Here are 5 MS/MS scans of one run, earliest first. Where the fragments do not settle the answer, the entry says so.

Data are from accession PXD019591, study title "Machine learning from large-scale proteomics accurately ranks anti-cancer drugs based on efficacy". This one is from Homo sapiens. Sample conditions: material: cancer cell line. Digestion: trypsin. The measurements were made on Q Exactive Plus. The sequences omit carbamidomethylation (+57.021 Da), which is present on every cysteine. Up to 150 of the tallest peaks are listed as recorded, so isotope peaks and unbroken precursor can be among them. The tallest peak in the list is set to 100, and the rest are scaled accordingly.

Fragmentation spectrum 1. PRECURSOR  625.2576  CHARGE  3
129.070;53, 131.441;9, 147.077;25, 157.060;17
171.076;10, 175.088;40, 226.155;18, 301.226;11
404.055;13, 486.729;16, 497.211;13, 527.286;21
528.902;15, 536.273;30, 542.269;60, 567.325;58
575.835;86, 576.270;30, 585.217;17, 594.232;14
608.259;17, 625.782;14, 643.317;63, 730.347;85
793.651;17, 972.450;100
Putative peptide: SS(ph)SSTGSEVGGQSTGSNHK
Estimated confidence: 0.35
Alternatives: S(ph)SSSTGSEVGGQSTGSNHK (0.25); SSSS(ph)TGSEVGGQSTGSNHK (0.10); SSS(ph)STGSEVGGQSTGSNHK (0.05); something unlisted (0.25)
Precursor neutral mass: 1872.751 Da
Fragment matches for the first candidate:
542.269,y5
643.317,y6 +T
730.347,y7 +S
972.450,y10 +GGQ
486.729,y10++
157.060,b2-H3PO4

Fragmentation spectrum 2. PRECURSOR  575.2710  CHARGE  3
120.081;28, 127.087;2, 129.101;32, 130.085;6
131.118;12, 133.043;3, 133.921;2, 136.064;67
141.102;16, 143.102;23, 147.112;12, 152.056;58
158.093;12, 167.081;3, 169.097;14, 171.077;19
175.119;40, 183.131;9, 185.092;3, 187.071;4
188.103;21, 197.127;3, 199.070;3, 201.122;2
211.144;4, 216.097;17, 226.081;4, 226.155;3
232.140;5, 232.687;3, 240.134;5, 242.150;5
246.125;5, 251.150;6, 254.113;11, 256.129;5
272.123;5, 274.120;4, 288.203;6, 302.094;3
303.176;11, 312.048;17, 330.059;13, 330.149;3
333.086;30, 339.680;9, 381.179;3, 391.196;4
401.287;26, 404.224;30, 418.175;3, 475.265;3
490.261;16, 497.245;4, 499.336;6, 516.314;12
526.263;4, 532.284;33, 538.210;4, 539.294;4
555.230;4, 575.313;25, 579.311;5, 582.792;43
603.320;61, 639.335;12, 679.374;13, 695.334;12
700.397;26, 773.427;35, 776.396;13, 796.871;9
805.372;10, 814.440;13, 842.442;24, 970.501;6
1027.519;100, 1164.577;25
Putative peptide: NTPASAS(ph)LEGLAQTAGR
Estimated confidence: 0.65
Alternatives: NTPAS(ph)ASLEGLAQTAGR (0.30)
Precursor neutral mass: 1722.791 Da
Fragment matches for the first candidate:
175.119,y1 +R
232.140,y2 +G
303.176,y3 +A
404.224,y4 +T
532.284,y5 +Q
603.320,y6 +A
773.427,y8 +GL
216.097,b2 +NT
158.093,y1-NH3
796.871,y16-NH3++
199.070,b2-NH3
188.103,a2
242.150,int(GLA)
256.129,int(PAS)

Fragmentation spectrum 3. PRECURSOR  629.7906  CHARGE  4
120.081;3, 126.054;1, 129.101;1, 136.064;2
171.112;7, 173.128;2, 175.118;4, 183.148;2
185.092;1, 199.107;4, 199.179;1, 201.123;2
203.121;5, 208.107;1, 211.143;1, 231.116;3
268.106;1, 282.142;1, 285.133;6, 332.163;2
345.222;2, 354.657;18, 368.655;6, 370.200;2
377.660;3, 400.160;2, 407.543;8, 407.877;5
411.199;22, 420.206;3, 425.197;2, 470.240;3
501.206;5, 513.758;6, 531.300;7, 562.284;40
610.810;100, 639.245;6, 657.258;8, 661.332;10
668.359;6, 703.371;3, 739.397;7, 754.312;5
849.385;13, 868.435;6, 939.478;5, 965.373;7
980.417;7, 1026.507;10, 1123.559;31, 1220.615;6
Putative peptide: FHDTSS(ph)PLMVTPPSAEAHWAVR
Estimated confidence: 0.85
Alternatives: FHDTS(ph)SPLMVTPPSAEAHWAVR (0.15)
Modified residues: phosphorylation on S6
Elemental formula: C109H163N30O35PS
Precursor neutral mass: 2515.133 Da
Residues the ladder does not order: F1-H2, S5-L8, M9-V10, A20-V21
Fragment matches for the first candidate:
175.118,y1 +R
345.222,y3 +AV
531.300,y4 +W
668.359,y5 +H
739.397,y6 +A
370.200,y6++
868.435,y7 +E
939.478,y8 +A
470.240,y8++
1026.507,y9 +S
513.758,y9++
1123.559,y10 +P
562.284,y10++
1220.615,y11 +P
610.810,y11++
407.543,y11+++
661.332,y12++ +T
285.133,b2 +FH
400.160,b3 +D
501.206,b4 +T
965.373,b8
657.258,b6-H3PO4
754.312,b7-H3PO4
377.660,b7-H3PO4++
171.112,int(AV)
173.128,int(VT-CO)
183.148,int(PL-CO)
185.092,int(PS)
199.107,int(TP)
201.123,int(VT)
203.121,int(MV-CO)
211.143,int(PL)
231.116,int(MV)
282.142,int(PPS)
332.163,int(MVT)
120.081,imm F
407.877,y11+++ isotope

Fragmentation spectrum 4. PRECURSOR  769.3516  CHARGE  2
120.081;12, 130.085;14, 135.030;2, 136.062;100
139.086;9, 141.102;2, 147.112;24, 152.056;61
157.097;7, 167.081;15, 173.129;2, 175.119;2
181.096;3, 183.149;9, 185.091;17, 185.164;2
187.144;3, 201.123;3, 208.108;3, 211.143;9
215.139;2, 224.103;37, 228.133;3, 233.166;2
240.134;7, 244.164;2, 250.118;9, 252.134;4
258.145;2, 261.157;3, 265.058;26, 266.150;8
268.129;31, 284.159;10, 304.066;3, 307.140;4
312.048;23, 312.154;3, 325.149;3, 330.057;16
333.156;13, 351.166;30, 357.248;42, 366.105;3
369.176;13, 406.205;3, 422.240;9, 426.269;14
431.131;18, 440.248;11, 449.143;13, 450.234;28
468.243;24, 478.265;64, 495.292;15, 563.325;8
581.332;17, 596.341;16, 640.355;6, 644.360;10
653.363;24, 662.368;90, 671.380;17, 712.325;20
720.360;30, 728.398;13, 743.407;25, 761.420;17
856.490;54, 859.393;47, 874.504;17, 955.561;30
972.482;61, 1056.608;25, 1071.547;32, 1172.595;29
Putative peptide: S(ph)PTTVLFTSS(ph)PIK
Estimated confidence: 0.95
Modified residues: phosphorylation on S1 and phosphorylation on S10
Elemental formula: C63H106N14O26P2
Precursor neutral mass: 1536.689 Da
Residues the ladder does not order: S1-P2, T8-S10, P11-I12
Fragment matches:
147.112,y1 +K
357.248,y3 +PI
712.325,y6 +TSS(ph)
859.393,y7 +F
972.482,y8 +L
1071.547,y9 +V
1172.595,y10 +T
265.058,b2 +S(ph)P
366.105,b3 +T
130.085,y1-NH3
426.269,y4-H3PO4
761.420,y7-H3PO4
874.504,y8-H3PO4
167.081,b2-H3PO4
268.129,b3-H3PO4
369.176,b4-H3PO4
449.143,b4-H2O
468.243,b5-H3PO4
581.332,b6-H3PO4
728.398,b7-H3PO4
720.360,precursor-H3PO4++
120.081,imm F

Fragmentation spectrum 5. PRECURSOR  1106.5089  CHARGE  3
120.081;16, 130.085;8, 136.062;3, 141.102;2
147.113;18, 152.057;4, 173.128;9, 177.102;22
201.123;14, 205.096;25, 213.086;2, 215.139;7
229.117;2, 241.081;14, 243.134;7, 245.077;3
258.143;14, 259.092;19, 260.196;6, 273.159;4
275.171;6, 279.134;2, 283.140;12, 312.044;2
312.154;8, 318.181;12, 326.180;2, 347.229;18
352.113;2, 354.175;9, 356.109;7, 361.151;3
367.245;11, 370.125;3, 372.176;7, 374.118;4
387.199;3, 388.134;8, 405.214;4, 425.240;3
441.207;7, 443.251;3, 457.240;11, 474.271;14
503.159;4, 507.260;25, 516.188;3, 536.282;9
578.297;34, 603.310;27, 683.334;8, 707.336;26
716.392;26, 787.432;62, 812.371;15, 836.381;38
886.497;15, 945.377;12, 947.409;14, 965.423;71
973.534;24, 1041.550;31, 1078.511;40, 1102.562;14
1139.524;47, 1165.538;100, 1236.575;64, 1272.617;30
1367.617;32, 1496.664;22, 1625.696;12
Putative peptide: GFLSSGGS(ph)PLRPANASLEEMASLEEEACSLK
Estimated confidence: 0.80
Alternatives: GFLSS(ph)GGSPLRPANASLEEMASLEEEACSLK (0.15)
Precursor neutral mass: 3316.505 Da
Fragment matches for the first candidate:
147.113,y1 +K
260.196,y2 +L
347.229,y3 +S
507.260,y4 +C
578.297,y5 +A
707.336,y6 +E
354.175,y6++
836.381,y7 +E
965.423,y8 +E
1078.511,y9 +L
1165.538,y10 +S
1367.617,y12 +MA
1496.664,y13 +E
1625.696,y14 +E
205.096,b2 +GF
318.181,b3 +L
405.214,b4 +S
1139.524,b11
1236.575,b12 +P
130.085,y1-NH3
947.409,y8-H2O
387.199,b4-H2O
1041.550,b11-H3PO4
177.102,a2
173.128,int(LS-CO)
201.123,int(LS)
215.139,int(LE-CO)
241.081,int(EE-H2O)
243.134,int(LE)
259.092,int(EE)
283.140,int(PAN)
361.151,int(CSL)
367.245,int(PLR)
370.125,int(EEE-H2O)
372.176,int(LEE)
388.134,int(EEE)
441.207,int(PANAS)
120.081,imm F